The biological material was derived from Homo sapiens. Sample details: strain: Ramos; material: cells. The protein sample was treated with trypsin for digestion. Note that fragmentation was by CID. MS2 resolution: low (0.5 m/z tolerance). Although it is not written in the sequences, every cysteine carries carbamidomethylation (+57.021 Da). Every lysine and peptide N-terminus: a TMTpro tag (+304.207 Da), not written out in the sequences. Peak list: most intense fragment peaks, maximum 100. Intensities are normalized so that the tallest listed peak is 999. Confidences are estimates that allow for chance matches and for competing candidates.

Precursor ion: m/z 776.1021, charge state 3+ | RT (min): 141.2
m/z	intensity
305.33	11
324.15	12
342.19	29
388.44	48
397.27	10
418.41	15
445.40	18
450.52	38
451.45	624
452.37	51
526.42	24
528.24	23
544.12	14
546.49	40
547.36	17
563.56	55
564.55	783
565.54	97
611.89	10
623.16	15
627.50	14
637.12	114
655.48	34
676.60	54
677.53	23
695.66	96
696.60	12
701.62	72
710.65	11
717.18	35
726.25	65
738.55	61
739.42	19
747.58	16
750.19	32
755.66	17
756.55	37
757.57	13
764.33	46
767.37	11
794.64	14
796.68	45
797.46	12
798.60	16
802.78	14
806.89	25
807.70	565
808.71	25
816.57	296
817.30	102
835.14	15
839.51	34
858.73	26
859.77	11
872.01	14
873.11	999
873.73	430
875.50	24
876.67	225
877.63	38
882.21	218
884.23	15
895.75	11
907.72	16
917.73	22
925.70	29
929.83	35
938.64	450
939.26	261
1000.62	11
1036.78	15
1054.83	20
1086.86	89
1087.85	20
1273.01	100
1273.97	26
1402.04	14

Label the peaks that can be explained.
451.45 → y1+
452.37 → y1+ isotope
546.49 → y2-H2O+
547.36 → y2-H2O+ isotope
564.55 → y2+
565.54 → y2+ isotope
637.12 → b8++
676.60 → b3+
695.66 → y3+
696.60 → y3+ isotope
701.62 → b9++
717.18 → y9-H2O++
726.25 → y9++
796.68 → y4+
807.70 → b11-H2O++
816.57 → b11++
858.73 → b5-H2O+
859.77 → b5-H2O+ isotope
873.11 → b12-H2O++
876.67 → b5+
877.63 → b5+ isotope
925.70 → y5+
929.83 → b13-H2O++
938.64 → b13++
1054.83 → y6+
1086.86 → b7+
1087.85 → b7+ isotope
1273.01 → b8+
1273.97 → b8+ isotope

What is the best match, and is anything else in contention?
IEEVTPLWEETMLK (prob. 99%)

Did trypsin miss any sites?
Zero missed sites.

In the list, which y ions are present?
y1, y2, y3, y4, y5, y6 and y9.

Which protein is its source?
WD repeat- and FYVE domain-containing protein 4 (WDFY4, Q6ZS81), residues 2156 to 2169.

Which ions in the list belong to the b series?
b3, b5, b7, b8, b9, b11 and b13.